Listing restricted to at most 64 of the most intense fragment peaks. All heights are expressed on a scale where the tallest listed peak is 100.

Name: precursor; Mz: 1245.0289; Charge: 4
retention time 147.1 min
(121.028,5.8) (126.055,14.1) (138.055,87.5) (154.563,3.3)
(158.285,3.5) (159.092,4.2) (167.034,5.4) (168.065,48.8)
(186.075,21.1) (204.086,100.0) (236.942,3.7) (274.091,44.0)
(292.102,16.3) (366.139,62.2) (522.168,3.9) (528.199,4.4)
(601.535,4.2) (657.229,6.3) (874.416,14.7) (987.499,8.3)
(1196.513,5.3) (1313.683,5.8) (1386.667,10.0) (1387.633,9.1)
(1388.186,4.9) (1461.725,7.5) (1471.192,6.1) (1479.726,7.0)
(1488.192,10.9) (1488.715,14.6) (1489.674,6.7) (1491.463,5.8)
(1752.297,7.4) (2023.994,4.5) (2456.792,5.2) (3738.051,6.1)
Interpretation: no peptide assigned
Precursor neutral mass: 4976.086 Da

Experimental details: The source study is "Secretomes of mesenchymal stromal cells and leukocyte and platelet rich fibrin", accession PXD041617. Material from Homo sapiens was analysed. Experimental condition: material: L-PRF conditioned medium; extract: conditioned medium, 3 kDa ultrafiltration. The digest was prepared with trypsin. Mass spectrometer: LTQ Orbitrap Elite. Fragmentation method: HCD.